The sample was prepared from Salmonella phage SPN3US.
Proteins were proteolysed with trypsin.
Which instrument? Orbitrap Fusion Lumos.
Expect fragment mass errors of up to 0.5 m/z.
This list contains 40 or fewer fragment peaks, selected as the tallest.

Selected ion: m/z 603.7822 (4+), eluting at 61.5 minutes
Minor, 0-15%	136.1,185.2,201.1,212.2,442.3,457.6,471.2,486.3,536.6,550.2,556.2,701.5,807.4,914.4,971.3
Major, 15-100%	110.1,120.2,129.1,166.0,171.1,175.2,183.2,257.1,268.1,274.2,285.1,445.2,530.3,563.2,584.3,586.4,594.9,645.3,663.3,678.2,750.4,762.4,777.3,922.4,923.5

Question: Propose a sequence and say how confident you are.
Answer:
1. LGFEHISEPLGC[+57.0215]TGHVDC[+57.0215]EVR - 99%

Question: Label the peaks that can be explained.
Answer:
ion	m/z
imm. H	110.1
y11^2	645.3
y1	175.2
y13^2	750.4
imm. F	120.2
y2-NH3	257.1
y5	678.2
y2	274.2
y6	777.3
b5	584.3
y4	563.2
b2	171.1
y8	971.3
a5	556.2
y7	914.4
y8^2	486.3
y9^2	536.6

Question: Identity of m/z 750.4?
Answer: The peak at m/z 750.4 belongs to y13^2, i.e. the last 13 residues (PLGCTGHVDCEVR), charge 2+.

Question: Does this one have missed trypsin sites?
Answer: The peptide contains none.

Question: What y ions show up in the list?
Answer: y1, y2, y4, y5, y6, y7, y8, y9, y11 and y13.